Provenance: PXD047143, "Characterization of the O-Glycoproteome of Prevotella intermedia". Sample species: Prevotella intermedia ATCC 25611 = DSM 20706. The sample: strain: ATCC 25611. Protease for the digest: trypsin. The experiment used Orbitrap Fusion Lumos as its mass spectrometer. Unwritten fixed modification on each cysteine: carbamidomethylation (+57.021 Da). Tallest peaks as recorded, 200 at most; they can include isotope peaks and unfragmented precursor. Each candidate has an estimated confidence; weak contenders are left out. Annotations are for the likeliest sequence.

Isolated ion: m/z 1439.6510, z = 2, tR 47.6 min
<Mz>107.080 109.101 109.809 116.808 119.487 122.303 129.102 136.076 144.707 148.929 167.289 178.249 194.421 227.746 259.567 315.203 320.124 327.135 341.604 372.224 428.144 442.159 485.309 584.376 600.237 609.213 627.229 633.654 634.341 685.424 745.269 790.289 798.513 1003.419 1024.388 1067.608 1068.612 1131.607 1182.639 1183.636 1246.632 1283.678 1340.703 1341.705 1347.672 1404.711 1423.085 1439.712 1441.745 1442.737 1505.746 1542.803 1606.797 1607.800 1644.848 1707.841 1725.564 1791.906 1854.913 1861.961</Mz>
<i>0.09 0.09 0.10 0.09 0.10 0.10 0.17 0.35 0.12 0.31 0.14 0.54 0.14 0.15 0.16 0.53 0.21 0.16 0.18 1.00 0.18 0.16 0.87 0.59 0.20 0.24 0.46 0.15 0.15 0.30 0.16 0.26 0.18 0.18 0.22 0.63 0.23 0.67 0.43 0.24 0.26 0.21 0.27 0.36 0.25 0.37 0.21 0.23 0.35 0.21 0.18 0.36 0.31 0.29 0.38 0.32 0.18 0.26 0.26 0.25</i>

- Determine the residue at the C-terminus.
  The residue is lysine (K).

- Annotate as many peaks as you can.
  y3+ +PAK 315.203
y4+ +G 372.224
y5+ +L 485.309
y6+ +V 584.376
y7+ +T 685.424
y8+ +L 798.513
y11+ +GEM[+15.9949] 1131.607
y12+ +N[+0.9840] 1246.632
y13+ +T 1347.672
y14+ +G 1404.711
y15+ +T 1505.746
y16+ +T 1606.797
y17+ +T 1707.841
y18+ +F 1854.913
b6+ 627.229
b7+ +Y 790.289
b9+ +YA 1024.388
y1-H2O+ 129.102
y11-CH4SO+ 1067.608
y12-CH4SO+ 1182.639
y13-CH4SO+ 1283.678
y14-CH4SO+ 1340.703
y15-CH4SO+ 1441.745
y16-CH4SO+ 1542.803
y19-CH4SO+ 1861.961
b3-H2O+ 320.124
b6-H2O+ 609.213
int YY 327.135
int DYY 442.159
imm(Y) 136.076
y11-CH4SO+ iso1 1068.612
y12-CH4SO+ iso1 1183.636
y14-CH4SO+ iso1 1341.705
y15-CH4SO+ iso1 1442.737
y16+ iso1 1607.800

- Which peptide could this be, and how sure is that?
  1. YSSSSDYYAFTTTGTN[+0.9840]GEM[+15.9949]LTVLGPAK, probability 0.99

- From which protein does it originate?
  Alpha-amylase (PI172_0504, A0AAD1BF62), residues 372 to 398; number of other genes with the same peptide: 10.

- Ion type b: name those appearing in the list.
  b6, b7 and b9.